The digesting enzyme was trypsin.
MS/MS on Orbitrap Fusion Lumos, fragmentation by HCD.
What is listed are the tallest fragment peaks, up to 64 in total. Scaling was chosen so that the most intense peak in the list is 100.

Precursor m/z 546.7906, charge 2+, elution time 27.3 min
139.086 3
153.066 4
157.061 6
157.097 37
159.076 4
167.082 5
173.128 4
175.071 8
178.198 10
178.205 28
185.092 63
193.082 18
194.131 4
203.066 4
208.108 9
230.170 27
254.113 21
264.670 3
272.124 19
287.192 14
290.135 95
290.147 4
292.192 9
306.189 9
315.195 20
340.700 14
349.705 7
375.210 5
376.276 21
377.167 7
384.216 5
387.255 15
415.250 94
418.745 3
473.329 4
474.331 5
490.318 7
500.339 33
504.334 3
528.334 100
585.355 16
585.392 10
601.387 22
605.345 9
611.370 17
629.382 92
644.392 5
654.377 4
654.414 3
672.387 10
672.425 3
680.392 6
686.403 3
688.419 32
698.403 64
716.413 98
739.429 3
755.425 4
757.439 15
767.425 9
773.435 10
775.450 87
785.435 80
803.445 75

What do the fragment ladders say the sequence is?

From precursor m/z 546.7906 and charge 2+, the neutral mass comes to 1091.567 Da.

The y series goes from the C-terminus, and its starting value is water plus a proton (19.018):
y2 193.082: +174.064 = possibly S + S
y3 290.135: +97.053 = P
y4 377.167: +87.032 = S
Gap from the last y ion to MH+: 715.41 = a gap, left open

The b series goes from the N-terminus, and its starting value is a proton (1.007):
b1 287.192: +286.185 = G with the terminal +229.16
b2 415.250: +128.058 = Q
b3 528.334: +113.084 = L/I
b4 629.382: +101.048 = T
b5 716.413: +87.031 = S
b6 803.445: +87.032 = S
End of the b ladder to MH+ - H2O: 271.12 = possibly D + R

These singly charged ions give only part of the sequence: [+229.1629]-GQLTSSP[174.064 Da]. I and L are not distinguished.

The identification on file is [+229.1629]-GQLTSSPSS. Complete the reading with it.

174.064 = SS (calculated 174.064)
The peptide's calculated mass is 1091.566 Da.

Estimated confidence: 99%
Fragment assignments:
193.082,y2
290.135,y3
377.167,y4
287.192,b1
415.250,b2
528.334,b3
629.382,b4
716.413,b5
803.445,b6
175.071,y2-H2O
272.124,y3-H2O
611.370,b4-H2O
698.403,b5-H2O
785.435,b6-H2O
387.255,a2
500.339,a3
601.387,a4
688.419,a5
775.450,a6
157.097,SP-CO internal
167.082,SP-H2O internal
185.092,SP internal
230.170,cleaved tag